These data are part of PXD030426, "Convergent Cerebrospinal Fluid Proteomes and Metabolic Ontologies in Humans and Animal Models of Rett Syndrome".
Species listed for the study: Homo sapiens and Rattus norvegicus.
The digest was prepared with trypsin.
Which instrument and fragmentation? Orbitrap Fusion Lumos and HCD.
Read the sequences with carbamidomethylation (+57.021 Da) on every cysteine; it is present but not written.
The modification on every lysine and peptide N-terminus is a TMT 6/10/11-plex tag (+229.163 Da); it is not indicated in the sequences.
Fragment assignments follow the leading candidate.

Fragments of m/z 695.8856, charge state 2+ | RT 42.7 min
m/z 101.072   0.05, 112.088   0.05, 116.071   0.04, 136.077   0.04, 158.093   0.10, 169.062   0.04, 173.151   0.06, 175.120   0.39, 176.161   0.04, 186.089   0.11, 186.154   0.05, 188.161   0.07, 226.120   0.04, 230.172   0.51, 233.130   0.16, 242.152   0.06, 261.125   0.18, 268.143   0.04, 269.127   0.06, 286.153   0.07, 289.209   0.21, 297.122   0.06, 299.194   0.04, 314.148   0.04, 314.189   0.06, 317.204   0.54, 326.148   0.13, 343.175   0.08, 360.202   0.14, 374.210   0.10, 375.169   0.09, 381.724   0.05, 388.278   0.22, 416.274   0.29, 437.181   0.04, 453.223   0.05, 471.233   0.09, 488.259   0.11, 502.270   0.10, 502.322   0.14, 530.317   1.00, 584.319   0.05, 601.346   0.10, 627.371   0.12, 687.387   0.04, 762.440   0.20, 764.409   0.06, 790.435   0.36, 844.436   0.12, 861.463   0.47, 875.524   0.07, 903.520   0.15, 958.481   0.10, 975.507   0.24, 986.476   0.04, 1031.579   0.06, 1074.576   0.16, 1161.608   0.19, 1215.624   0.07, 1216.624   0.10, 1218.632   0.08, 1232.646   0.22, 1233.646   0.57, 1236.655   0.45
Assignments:
ion	m/z
y1	175.120
y3	360.202
y4	488.259
y5	601.346
y6	764.409
y7	861.463
y8	975.507
y9	1074.576
b1	317.204
b2	416.274
b3	530.317
b4	627.371
b5	790.435
b6	903.520
b7	1031.579
y1-17	158.093
y2-17	286.153
y3-17	343.175
y4-17	471.233
y5-17	584.319
y7-17	844.436
y8-17	958.481
a1	289.209
a2	388.278
a3	502.322
a5	762.440
a6	875.524
internal QG	186.089
internal PY-28	233.130
internal LQ	242.152
internal PY	261.125
internal QGQ	314.148
internal PYL	374.210
internal NPY	375.169
internal PYLQ	502.270
immonium Q	101.072
immonium R-17	112.088
immonium Y	136.077
intact tag	230.172
Ranking:
1. SVNPYLQGQR (99%)
Molecular formula: C58[13C]4H100N17[15N]O18 | Calculated monoisotopic mass: 1389.7568 Da | Bond coverage: 8 of 9 | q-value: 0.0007 | Organism: Homo sapiens | Residues the ladder does not order: G8-Q9